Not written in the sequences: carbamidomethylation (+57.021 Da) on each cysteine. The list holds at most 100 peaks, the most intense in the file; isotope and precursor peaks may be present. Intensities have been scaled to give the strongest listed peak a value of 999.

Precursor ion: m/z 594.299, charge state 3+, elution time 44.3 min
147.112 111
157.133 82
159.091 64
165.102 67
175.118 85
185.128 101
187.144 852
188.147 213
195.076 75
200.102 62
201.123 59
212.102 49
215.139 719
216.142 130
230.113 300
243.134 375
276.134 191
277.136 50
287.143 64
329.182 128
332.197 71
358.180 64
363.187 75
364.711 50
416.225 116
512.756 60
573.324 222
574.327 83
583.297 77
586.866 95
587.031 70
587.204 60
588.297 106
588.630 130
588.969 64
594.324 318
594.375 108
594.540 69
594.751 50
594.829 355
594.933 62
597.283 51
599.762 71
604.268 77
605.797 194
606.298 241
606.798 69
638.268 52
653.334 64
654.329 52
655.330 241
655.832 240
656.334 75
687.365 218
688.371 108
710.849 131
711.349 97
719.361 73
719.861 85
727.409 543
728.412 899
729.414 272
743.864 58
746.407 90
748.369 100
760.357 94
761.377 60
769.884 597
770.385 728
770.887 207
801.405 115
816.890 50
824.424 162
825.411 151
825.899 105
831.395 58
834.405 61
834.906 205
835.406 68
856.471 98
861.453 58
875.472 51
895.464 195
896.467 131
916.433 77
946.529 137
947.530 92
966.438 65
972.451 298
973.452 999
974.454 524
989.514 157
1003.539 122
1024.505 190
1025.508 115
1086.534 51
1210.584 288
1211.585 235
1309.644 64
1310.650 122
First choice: LETQVWEAHNPLTDK (0.99)
PTMs: none
Matched intensity: 43%
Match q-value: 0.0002
From protein: Metastasis-associated protein MTA1 (MTA1, Q13330)
Protein positions: 194-208
Stretches of unproven order: P11-L12, T13-D14
Fragment assignments: 147.112 = y1, 159.091 = imm W, 215.139 = a2, 216.142 = a2 M+1, 243.134 = b2, 329.182 = internal TQV, 363.187 = y3, 512.756 = y9^2, 573.324 = y5, 574.327 = y5 M+1, 588.297 = prec-H2O^3, 588.630 = prec-NH3^3, 588.969 = prec-NH3^3 M+1, 597.283 = y10-NH3^2, 605.797 = y10^2, 606.298 = y10^2 M+1, 606.798 = y10^2 M+2, 655.330 = y11^2, 655.832 = y11^2 M+1, 656.334 = y11^2 M+2, 687.365 = y6, 688.371 = y6 M+1, 710.849 = y12-NH3^2, 711.349 = y12-NH3^2 M+1, 719.361 = y12^2, 719.861 = y12^2 M+1, 761.377 = y13-NH3^2, 769.884 = y13^2, 770.385 = y13^2 M+1, 770.887 = y13^2 M+2, 824.424 = y7, 825.899 = y14-NH3^2, 834.405 = y14^2, 895.464 = y8, 896.467 = y8 M+1, 1024.505 = y9, 1025.508 = y9 M+1, 1210.584 = y10, 1211.585 = y10 M+1, 1309.644 = y11

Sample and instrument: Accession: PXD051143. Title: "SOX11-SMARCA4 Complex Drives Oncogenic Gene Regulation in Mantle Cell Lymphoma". organism=Homo sapiens. The sample: strain: JVM2; material: nuclear protein extract; genotype: BioID2-SOX11 fusion; treatment: doxycycline 0.1 ug/mL and biotin 50 uM; time: 24 h; extract: streptavidin pull-down of biotinylated proteins. Peptides were produced with trypsin as the protease. Spectra were acquired by HCD fragmentation; the instrument was Orbitrap Fusion Lumos.